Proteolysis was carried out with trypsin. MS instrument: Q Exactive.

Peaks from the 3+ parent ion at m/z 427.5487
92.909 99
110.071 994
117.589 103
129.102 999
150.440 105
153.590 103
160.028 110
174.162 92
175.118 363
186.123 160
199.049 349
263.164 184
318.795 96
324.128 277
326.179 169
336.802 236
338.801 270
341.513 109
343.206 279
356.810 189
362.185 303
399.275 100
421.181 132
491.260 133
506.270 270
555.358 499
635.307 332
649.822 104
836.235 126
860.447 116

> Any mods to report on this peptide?
No modifications to list.

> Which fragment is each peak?
mz,ion
110.071,immonium H
175.118,y1
324.128,b3
326.179,y3-NH3
343.206,y3
421.181,b4
506.270,y4
635.307,y5
860.447,y7

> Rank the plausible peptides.
HEGPPKEYPAR
How sure: 0.99

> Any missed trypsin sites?
Yes, 1; the enzyme did not cut after K6.

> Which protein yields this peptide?
Putative Cytochrome c (NITMOv2_0738, A0A0K2G8I9), residues 134 to 144.

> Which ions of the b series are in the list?
b3 and b4.